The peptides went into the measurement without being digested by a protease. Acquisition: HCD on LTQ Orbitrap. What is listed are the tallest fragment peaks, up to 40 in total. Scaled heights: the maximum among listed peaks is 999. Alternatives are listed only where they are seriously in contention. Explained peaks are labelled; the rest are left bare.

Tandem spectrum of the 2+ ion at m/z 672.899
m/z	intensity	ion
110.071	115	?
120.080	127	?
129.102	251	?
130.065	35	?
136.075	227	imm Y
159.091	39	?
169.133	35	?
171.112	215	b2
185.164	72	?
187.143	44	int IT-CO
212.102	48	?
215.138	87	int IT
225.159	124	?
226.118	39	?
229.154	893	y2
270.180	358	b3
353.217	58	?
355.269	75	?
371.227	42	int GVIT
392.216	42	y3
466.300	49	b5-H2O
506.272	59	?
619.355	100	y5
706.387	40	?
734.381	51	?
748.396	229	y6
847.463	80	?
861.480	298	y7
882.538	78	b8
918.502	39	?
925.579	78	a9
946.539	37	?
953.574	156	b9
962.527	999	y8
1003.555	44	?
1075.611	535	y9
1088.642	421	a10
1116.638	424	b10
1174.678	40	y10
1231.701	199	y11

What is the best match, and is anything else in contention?
IGVITIERAYPL [0.99]

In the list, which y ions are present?
y2, y3, y5, y6, y7, y8, y9, y10 and y11.